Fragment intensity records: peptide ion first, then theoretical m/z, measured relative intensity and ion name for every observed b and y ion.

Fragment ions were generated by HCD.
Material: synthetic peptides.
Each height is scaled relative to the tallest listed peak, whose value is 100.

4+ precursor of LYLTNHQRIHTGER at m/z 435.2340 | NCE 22
1) 175.119 / 2 "y1"
2) 231.619 / 1 "y4 2+"
3) 277.155 / 8 "b2"
4) 300.148 / 1 "y5 2+"
5) 356.690 / 1 "y6 2+"
6) 361.183 / 1 "y3"
7) 378.536 / 1 "y9 3+"
8) 390.239 / 1 "b3"
9) 416.550 / 2 "y10 3+"
10) 426.235 / 1 "b10 3+"
11) 434.741 / 9 "y7 2+"
12) 450.232 / 12 "y11 3+"
13) 462.231 / 1 "y4"
14) 487.927 / 100 "y12 3+"
15) 498.770 / 2 "y8 2+"
16) 521.939 / 1 "b13 3+"
17) 542.282 / 57 "y13 3+"
18) 567.300 / 3 "y9 2+"
19) 599.290 / 1 "y5"
20) 624.321 / 3 "y10 2+"
21) 674.845 / 5 "y11 2+"
22) 731.387 / 1 "y12 2+"

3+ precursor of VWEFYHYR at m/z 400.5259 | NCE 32
1) 175.119 / 59 "y1"
2) 238.124 / 47 "y3 2+"
3) 286.155 / 6 "b2"
4) 319.656 / 23 "y4 2+"
5) 338.182 / 78 "y2"
6) 393.190 / 14 "y5 2+"
7) 457.711 / 7 "y6 2+"
8) 475.241 / 94 "y3"
9) 550.751 / 2 "y7 2+"
10) 638.305 / 90 "y4"
11) 785.373 / 100 "y5"
12) 914.416 / 56 "y6"

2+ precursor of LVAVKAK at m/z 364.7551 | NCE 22
1) 147.113 / 2 "y1"
2) 213.160 / 25 "b2"
3) 258.679 / 2 "y5 2+"
4) 308.213 / 7 "y6 2+"
5) 346.245 / 2 "y3"
6) 445.313 / 6 "y4"
7) 516.350 / 100 "y5"
8) 615.419 / 14 "y6"

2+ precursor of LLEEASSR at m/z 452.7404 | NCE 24
1) 175.119 / 3 "y1"
2) 227.175 / 55 "b2"
3) 262.151 / 3 "y2"
4) 339.656 / 4 "y6 2+"
5) 349.183 / 8 "y3"
6) 356.218 / 9 "b3"
7) 396.198 / 9 "y7 2+"
8) 420.220 / 18 "y4"
9) 485.261 / 3 "b4"
10) 549.263 / 29 "y5"
11) 678.305 / 100 "y6"
12) 791.389 / 15 "y7"